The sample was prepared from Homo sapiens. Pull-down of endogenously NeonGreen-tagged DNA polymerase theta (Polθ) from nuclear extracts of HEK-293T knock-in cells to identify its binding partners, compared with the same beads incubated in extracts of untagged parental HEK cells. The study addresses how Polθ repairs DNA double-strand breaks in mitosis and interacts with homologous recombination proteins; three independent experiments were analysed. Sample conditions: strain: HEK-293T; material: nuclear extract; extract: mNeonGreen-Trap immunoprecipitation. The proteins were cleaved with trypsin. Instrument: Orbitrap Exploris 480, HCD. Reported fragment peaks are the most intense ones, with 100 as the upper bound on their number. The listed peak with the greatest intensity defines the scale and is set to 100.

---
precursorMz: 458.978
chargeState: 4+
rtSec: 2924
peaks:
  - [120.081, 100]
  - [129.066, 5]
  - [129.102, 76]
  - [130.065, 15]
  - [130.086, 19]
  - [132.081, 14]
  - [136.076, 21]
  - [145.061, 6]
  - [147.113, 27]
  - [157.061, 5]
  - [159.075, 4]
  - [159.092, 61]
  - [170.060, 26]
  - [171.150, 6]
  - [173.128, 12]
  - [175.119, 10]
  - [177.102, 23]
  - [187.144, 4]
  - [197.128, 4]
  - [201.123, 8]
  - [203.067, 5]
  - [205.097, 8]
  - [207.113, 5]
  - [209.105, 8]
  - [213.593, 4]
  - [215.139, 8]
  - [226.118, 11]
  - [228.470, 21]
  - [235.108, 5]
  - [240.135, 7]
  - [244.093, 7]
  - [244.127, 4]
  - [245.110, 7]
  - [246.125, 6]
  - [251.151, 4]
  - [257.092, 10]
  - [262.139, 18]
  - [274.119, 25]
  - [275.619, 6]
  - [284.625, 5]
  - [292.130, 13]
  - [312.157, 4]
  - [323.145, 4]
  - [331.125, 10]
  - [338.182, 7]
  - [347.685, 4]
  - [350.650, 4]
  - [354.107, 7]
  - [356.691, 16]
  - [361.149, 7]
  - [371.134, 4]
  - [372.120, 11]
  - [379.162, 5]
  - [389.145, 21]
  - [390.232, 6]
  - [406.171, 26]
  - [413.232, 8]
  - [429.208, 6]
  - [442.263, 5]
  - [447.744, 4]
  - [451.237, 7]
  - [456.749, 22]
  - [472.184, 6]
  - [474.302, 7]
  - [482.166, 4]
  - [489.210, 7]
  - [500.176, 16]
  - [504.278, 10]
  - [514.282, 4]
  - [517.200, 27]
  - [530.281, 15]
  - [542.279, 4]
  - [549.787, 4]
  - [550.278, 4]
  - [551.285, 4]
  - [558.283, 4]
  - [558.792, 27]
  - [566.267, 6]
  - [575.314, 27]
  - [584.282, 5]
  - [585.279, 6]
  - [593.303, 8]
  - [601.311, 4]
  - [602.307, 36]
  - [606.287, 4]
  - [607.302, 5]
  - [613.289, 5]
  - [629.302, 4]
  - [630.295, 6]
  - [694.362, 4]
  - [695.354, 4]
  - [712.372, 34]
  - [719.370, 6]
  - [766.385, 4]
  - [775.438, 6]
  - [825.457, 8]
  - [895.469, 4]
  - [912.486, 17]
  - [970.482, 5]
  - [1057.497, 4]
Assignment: WSDQLSGFSLHANKDK
Confidence in the match: confident
Also possible: none found
Chemical formula: C81H121N23O26
Intensity explained: 72%
Bond coverage: 14 of 15
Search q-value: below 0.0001
Protein match: Zinc finger protein 518B (ZNF518B, Q9C0D4)
Position in protein: 256-271
Order taken from the database: W1-S2
Peak annotations:
147.113 y1 +K
262.139 y2 +D
390.232 y3 +K
504.278 y4 +N
575.314 y5 +A
712.372 y6 +H
356.691 y6++
825.457 y7 +L
413.232 y7++
912.486 y8 +S
456.749 y8++
530.281 y9++ +F
558.792 y10++ +G
602.307 y11++ +S
274.119 b2 +WS
389.145 b3 +D
517.200 b4 +Q
630.295 b5 +L
129.102 y1-H2O
130.086 y1-NH3
244.127 y2-H2O
245.110 y2-NH3
558.283 y5-NH3
694.362 y6-H2O
695.354 y6-NH3
347.685 y6-H2O++
895.469 y8-NH3
447.744 y8-H2O++
549.787 y10-H2O++
550.278 y10-NH3++
593.303 y11-H2O++
371.134 b3-H2O
500.176 b4-NH3
246.125 a2
361.149 a3
489.210 a4
145.061 internal SG
173.128 internal LS-CO
177.102 internal GF-CO
201.123 internal LS
203.067 internal SD
205.097 internal GF
207.113 internal FS-CO
209.105 internal HA
235.108 internal FS
244.093 internal DQ
251.151 internal LH
292.130 internal SGF
323.145 internal HAN
331.125 internal SDQ
338.182 internal SLH
379.162 internal SGFS
429.208 internal ANKD
451.237 internal HANK
120.081 F immonium
159.092 W immonium